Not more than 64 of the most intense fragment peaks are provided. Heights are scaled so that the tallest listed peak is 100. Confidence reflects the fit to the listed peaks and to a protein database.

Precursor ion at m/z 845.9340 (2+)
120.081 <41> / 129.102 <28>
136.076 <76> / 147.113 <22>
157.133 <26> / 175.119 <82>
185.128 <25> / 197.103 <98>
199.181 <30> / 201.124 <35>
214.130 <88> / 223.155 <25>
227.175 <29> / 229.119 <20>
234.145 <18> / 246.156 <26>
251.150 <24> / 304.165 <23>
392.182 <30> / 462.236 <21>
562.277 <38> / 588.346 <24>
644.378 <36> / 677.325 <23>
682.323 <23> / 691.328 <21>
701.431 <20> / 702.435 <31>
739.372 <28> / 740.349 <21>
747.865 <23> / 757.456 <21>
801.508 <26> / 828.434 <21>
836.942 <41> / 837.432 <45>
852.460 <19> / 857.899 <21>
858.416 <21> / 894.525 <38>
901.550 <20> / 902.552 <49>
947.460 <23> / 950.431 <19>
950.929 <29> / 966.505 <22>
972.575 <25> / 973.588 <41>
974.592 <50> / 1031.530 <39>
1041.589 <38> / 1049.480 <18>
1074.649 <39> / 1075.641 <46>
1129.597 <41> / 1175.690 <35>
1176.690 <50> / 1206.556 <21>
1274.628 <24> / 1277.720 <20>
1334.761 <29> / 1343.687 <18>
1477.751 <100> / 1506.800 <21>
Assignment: GRPSYVGGLLEMANAR
Chance of being right: 0.90
Precursor error: -5.1 ppm
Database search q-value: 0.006
Order not fixed by the main ion series: G1-R2, P3-V6, G7-E11, M12-N14
Fragment ions: 136.076 [Imm-Y]; 175.119 [y1]; 197.103 [b2-NH3]; 214.130 [b2]; 246.156 [y2]; 562.277 [y5]; 739.372 [y14^2]; 837.432 [p-NH3^2]; 1031.530 [y10]; 1129.597 [b11]; 1477.751 [y14]

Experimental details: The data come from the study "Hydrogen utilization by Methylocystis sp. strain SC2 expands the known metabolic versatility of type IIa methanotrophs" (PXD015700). Sample species: Methylocystis hydrogenophila. Experimental condition: strain: SC2; material: cells. Enzymatic digestion was performed using trypsin. MS instrument: Q Exactive.